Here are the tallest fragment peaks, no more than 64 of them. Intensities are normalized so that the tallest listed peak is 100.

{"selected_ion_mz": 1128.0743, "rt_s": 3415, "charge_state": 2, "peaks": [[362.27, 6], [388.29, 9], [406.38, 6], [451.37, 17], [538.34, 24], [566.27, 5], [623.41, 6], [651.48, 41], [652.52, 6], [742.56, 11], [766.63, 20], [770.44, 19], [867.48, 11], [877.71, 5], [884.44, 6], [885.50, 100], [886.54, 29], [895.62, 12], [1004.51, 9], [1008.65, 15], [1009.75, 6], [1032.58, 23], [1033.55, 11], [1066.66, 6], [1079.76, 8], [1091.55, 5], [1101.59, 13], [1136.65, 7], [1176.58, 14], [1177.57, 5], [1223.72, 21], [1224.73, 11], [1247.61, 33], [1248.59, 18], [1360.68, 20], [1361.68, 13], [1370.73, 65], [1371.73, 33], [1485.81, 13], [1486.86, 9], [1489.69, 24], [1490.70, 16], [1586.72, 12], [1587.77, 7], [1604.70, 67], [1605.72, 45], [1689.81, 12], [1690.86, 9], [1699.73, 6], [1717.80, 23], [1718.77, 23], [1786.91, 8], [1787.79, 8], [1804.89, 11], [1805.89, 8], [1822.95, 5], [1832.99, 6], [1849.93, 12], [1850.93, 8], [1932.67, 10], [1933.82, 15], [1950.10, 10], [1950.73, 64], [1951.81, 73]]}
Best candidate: [iTRAQ8plex]-TC[Carbamidomethyl]GFDFSGALEDISK[iTRAQ8plex]
Posterior probability: 0.99
Modified residues: an iTRAQ 8-plex tag on the N-terminus, carbamidomethylation on C2 and an iTRAQ 8-plex tag on K15
Monoisotopic mass: 2254.1401 Da
Explained intensity: 81%
Bond coverage: 14 of 14
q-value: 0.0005
Order not shown by the fragments: none
Matched peaks: 406.38: b1 | 451.37: y1 | 538.34: y2 or a2 | 566.27: b2 | 623.41: b3 | 651.48: y3 | 652.52: y3 M+1 | 742.56: a4 | 766.63: y4 | 770.44: b4 | 867.48: b5-H2O | 885.50: b5 | 886.54: b5 M+1 | 895.62: y5 | 1004.51: a6 | 1008.65: y6 | 1009.75: y6 M+1 | 1032.58: b6 | 1033.55: b6 M+1 | 1079.76: y7 | 1091.55: a7 | 1101.59: b7-H2O | 1136.65: y8 | 1176.58: b8 | 1177.57: b8 M+1 | 1223.72: y9 | 1224.73: y9 M+1 | 1247.61: b9 | 1248.59: b9 M+1 | 1360.68: b10 | 1361.68: b10 M+1 | 1370.73: y10 | 1371.73: y10 M+1 | 1485.81: y11 | 1486.86: y11 M+1 | 1489.69: b11 | 1490.70: b11 M+1 | 1586.72: b12-H2O | 1604.70: b12 | 1605.72: b12 M+1 | 1689.81: y13 | 1690.86: y13 M+1 | 1699.73: b13-H2O | 1717.80: b13 | 1718.77: b13 M+1 | 1786.91: b14-H2O | 1787.79: b14-H2O M+1 | 1804.89: b14 | 1805.89: b14 M+1 | 1832.99: y14-NH3 | 1849.93: y14 | 1850.93: y14 M+1

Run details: The sample derives from Rattus rattus. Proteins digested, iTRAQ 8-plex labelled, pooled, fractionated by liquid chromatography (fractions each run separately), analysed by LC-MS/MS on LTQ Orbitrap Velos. Conditions of this sample: material: INS-1E insulinoma cells; strain: INS-1E. Digested with trypsin. The peptide ions were fragmented by CID; the mass spectrometer was LTQ Orbitrap Velos. Expect fragment mass errors of up to 0.5 m/z.